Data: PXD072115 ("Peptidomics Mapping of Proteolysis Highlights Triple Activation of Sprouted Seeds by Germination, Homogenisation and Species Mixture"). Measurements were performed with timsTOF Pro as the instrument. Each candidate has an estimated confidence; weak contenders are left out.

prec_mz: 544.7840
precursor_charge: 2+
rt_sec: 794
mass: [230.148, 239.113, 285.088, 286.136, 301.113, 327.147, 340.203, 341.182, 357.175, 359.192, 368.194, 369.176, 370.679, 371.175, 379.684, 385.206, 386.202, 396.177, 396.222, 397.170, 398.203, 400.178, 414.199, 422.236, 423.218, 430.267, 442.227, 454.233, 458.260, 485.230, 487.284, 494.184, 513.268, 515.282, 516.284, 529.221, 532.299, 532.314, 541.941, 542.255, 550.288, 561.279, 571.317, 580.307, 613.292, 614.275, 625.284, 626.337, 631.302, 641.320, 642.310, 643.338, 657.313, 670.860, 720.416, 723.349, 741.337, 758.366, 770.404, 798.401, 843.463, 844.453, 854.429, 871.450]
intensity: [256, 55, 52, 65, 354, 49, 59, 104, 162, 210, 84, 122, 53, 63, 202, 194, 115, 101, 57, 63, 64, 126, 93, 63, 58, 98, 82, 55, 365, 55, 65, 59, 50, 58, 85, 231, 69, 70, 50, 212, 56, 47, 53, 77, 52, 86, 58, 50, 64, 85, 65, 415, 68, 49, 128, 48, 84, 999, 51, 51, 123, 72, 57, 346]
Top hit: TKEVGQDIQA, 99%
Modifications: none | Molecular formula: C45H77N13O18 | Calculated mass: 1087.5510 Da | Mass error: +2.3 ppm | Intensity explained: 58% | Termini: one end was not made by the enzyme | Order not shown by the fragments: T1-K2, Q9-A10
Fragment annotation: 230.15: b2; 286.14: int. EVG; 301.11: int. GQD; 341.18: b3-H2O; 357.18: int. QDI; 359.19: b3; 370.68: b7-H2O++; 371.18: b7-NH3++; 379.68: b7++; 400.18: int. VGQD; 414.20: int. EVGQ; 430.27: a4; 458.26: b4; 485.23: int. QDIQ; 487.28: a5; 515.28: b5; 613.29: y6-H2O; 614.28: y6-NH3; 631.30: y6; 643.34: b6; 741.34: b7-NH3; 758.37: b7; 854.43: b8-NH3; 871.45: b8